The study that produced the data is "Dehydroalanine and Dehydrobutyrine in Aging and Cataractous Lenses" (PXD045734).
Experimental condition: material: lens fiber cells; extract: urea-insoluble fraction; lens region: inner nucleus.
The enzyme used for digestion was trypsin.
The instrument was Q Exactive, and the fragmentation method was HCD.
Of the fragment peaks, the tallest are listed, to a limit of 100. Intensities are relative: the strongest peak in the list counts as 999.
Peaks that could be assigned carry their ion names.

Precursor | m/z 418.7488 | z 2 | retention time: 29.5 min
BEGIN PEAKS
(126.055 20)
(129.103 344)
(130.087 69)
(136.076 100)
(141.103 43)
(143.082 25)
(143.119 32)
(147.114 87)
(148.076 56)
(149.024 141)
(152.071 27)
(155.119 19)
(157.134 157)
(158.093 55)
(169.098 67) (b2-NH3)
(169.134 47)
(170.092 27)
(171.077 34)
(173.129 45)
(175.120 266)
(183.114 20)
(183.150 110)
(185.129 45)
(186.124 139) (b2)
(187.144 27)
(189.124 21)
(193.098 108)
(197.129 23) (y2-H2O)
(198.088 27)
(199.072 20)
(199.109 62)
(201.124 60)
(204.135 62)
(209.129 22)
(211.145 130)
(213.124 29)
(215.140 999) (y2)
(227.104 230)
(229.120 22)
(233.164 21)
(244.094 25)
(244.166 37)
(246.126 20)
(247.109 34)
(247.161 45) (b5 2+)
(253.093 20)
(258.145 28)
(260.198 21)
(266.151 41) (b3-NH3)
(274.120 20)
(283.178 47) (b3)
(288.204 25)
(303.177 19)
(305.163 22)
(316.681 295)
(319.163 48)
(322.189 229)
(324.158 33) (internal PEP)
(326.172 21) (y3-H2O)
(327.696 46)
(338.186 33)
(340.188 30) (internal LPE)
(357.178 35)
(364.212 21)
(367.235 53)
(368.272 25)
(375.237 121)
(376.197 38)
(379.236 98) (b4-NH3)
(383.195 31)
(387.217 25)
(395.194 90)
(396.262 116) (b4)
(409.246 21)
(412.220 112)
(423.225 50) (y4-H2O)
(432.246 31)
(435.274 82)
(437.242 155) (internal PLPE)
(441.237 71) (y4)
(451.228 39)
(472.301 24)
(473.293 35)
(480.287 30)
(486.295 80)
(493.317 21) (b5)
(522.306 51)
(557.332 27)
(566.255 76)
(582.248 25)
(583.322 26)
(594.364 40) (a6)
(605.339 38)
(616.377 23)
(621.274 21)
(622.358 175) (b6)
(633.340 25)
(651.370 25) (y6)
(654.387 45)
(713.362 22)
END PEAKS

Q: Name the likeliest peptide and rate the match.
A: GKPLPEPV (strong, 90%)

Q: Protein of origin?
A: Cell adhesion molecule 2 (CADM2, Q8N3J6), residues 252 to 259.

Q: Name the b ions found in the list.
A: b2, b3, b4, b5 and b6.